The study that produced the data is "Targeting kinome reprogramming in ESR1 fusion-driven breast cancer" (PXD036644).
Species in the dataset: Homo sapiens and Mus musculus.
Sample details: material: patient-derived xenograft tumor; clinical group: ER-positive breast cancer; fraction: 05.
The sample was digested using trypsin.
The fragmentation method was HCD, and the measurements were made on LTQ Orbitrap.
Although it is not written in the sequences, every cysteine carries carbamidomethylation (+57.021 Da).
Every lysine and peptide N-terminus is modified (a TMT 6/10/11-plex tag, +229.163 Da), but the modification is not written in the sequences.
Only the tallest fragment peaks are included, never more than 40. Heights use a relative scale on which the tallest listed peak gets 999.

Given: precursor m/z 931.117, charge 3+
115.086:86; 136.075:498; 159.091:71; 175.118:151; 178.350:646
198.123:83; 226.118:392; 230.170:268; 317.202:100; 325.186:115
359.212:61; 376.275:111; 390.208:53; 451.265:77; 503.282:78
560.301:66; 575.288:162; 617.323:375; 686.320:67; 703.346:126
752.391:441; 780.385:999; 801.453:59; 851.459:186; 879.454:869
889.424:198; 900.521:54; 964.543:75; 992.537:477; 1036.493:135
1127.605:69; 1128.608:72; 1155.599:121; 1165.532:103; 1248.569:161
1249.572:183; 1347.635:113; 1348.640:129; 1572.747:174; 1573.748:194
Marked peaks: 175.118 -> y1+ +R, 390.208 -> y3+ +TN, 575.288 -> y5+ +GQ, 703.346 -> y6+ +Q, 889.424 -> y7+ +W, 1036.493 -> y8+ +F, 1165.532 -> y9+ +E, 317.202 -> b1+ +S, 503.282 -> b2+ +W, 560.301 -> b3+ +G, 617.323 -> b4+ +G, 780.385 -> b5+ +Y, 879.454 -> b6+ +V, 992.537 -> b7+ +L, 1155.599 -> b8+ +Y, 686.320 -> y6-NH3+, 1248.569 -> y10-CH4SO+, 1347.635 -> y11-CH4SO+, 1572.747 -> y13-CH4SO+, 752.391 -> a5+, 851.459 -> a6+, 964.543 -> a7+, 1127.605 -> a8+, 198.123 -> int PQ-CO, 226.118 -> int PQ, 325.186 -> int PQV, 136.075 -> Imm-Y, 159.091 -> Imm-W, 230.170 -> whole tag, 1128.608 -> a8+ isotope, 1249.572 -> y10-CH4SO+ isotope, 1348.640 -> y11-CH4SO+ isotope, 1573.748 -> y13-CH4SO+ isotope
Top candidate: SWGGYVLYPQVM[+15.9949]EFWQGQTNR
Chance of being right: 0.99
PTMs: oxidation on M12
Matched intensity: 87%
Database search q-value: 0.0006
Protein: Pyridoxine-5'-phosphate oxidase (PNPO, Q9NVS9)
Residues: 205-225
Species: Homo sapiens